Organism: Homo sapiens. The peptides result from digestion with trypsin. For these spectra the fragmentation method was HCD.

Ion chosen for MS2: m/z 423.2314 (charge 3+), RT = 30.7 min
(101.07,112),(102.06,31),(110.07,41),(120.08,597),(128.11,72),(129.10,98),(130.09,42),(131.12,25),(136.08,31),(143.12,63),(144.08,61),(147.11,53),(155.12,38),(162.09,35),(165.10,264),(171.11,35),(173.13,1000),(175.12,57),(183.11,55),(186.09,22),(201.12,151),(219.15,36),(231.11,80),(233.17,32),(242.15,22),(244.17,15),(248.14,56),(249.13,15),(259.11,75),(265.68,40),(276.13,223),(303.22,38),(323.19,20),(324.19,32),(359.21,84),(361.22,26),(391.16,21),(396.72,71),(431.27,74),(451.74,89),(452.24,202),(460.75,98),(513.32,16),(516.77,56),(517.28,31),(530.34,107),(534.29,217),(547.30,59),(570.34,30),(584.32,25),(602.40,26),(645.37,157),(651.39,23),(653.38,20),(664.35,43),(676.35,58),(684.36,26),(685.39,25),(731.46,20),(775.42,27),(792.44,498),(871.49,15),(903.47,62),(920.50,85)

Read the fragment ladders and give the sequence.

The neutral mass is 1266.672 Da for the 3+ precursor at m/z 423.2314.

y series from the C-terminal end, starting value H2O + H+ (19.018):
y1 147.11: +128.09 = K
y2 303.22: +156.11 = R
y3 431.27: +128.05 = Q
y4 530.34: +99.07 = V
y5 645.37: +115.03 = D
y6 792.44: +147.07 = F
y7 920.50: +128.06 = Q
The gap from the last y ion to the whole peptide (MH+) is 347.18, which corresponds to a gap of unknown composition

From these steps alone: [347.18]QFDVQRK.

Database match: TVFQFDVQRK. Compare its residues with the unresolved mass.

347.18: TVF, 347.185 by calculation
Calculated mass 1266.672 Da; observed 1266.672 Da.

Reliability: very high
Ions assigned: y1 at 147.11, y2 at 303.22, y3 at 431.27, y4 at 530.34, y4++ at 265.68, y5 at 645.37, y5++ at 323.19, y6 at 792.44, y6++ at 396.72, y7 at 920.50, y7++ at 460.75, y8++ at 534.29, b2 at 201.12, y1-H2O at 129.10, y1-NH3 at 130.09, y4-NH3 at 513.32, y6-NH3 at 775.42, y7-NH3 at 903.47, y7-H2O++ at 451.74, y7-NH3++ at 452.24, b2-H2O at 183.11, a2 at 173.13, internal FQ-CO at 248.14, internal FQ at 276.13, internal QFD at 391.16, Q immonium at 101.07, F immonium at 120.08